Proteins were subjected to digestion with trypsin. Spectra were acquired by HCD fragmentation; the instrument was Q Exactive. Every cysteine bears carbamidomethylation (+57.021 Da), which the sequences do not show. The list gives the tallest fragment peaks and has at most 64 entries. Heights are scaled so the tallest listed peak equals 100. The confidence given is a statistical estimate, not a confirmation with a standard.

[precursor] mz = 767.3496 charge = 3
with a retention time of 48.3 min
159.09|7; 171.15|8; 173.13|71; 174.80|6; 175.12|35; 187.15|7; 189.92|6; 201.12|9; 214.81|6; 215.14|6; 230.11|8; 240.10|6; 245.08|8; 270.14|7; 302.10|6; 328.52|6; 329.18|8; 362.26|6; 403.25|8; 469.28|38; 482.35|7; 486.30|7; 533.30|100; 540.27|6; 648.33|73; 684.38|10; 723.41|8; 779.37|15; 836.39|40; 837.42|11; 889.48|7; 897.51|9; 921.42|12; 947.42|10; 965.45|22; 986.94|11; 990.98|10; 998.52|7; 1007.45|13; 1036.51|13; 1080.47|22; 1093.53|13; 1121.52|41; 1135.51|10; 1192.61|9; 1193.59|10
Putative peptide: SIQEYRDTAGVDEGMN[Deamidated]GLSTR 90%
Modifications: deamidation on N16
Formula: C93H150N28O38S
Monoisotopic mass: 2299.0387 Da
Mass error: -5.1 ppm
Matched intensity: 64%
Cleavages seen: 10 of 20
Neutral mass: 2299.027 Da
Order not fixed by the main ion series: S1-I2, E4-G10, G17-T20
Assigned peaks: a2 = 173.13; y1 = 175.12; b2 = 201.12; int(TAG) = 230.11; int(DE) = 245.08; int(DEG) = 302.10; b3 = 329.18; y5 = 533.30; y6 = 648.33; y7 = 779.37; y8 = 836.39; y9-H2O = 947.42; y9 = 965.45; y10 = 1080.47; a10 = 1093.53; b10 = 1121.52